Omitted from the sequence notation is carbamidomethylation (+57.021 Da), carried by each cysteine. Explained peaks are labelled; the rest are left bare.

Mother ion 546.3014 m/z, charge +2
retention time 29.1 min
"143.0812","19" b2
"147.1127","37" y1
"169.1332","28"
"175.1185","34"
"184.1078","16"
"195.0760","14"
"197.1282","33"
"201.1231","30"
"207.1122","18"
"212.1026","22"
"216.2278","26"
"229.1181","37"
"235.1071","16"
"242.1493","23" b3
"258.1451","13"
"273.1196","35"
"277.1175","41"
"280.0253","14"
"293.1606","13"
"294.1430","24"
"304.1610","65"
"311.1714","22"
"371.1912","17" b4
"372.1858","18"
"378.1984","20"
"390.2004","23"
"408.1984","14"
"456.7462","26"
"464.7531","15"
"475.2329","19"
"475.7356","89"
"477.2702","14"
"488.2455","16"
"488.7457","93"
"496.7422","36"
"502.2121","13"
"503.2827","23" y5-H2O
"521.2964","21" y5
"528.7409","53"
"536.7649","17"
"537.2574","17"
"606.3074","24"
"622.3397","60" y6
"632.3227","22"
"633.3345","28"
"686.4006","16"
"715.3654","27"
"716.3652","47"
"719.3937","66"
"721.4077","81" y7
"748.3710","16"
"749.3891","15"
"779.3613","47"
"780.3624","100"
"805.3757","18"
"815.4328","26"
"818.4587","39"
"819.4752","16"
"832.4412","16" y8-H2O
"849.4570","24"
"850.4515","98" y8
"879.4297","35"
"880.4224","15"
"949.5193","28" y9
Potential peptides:
* AAVEVTSTSVK | very high, 99%
Modifications: none; Calculated mass: 1090.5870 Da; Precursor mass error: +1.1 ppm; Explained intensity: 21%; Backbone bonds with an ion: 6 of 10; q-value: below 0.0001

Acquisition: The analysed material came from Bos taurus. Experimental condition: material: testes parenchyma. For digestion, trypsin was used. Tandem mass spectra were obtained on Q Exactive by means of HCD fragmentation.